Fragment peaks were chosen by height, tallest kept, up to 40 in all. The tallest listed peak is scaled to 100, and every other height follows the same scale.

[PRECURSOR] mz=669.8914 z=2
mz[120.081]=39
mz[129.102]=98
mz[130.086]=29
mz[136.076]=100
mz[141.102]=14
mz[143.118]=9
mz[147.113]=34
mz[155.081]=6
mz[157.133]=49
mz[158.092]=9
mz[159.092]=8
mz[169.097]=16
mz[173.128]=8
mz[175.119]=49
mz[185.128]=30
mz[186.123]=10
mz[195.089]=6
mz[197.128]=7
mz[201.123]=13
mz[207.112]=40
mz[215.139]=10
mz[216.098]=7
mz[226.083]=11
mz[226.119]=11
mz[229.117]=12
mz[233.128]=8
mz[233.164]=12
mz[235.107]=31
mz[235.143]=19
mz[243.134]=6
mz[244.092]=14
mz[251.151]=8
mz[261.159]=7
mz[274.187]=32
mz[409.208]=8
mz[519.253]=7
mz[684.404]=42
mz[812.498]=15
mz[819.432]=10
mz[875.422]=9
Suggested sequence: AIENVKPALEVR
Confidence: fairly high
Modifications: none
Elemental formula: C59H103N17O18
Theoretical neutral mass: 1337.7667 Da
Matched intensity: 27%
Cleavages seen: 5 of 11
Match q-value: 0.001
Source protein: Small ribosomal subunit protein uS7 (rpsG, R4YXW0)
Location: 65-76
Precursor neutral mass: 1337.768 Da
Order not fixed by the main ion series: A1-I2, E3-V5, P7-E10
Assignments:
a_2: 157.13
y_1-NH3: 158.09
y_1: 175.12
b_2: 185.13
y_2: 274.19
y_6: 684.40
y_7: 812.50

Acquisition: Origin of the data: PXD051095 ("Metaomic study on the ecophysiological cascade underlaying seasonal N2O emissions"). Conditions of this sample: organism: wastewater treatment plant microbial community; extract: total protein, tryptic peptides. Proteins were digested with trypsin. The mass spectrometer used was Q Exactive Plus, with HCD as the fragmentation method.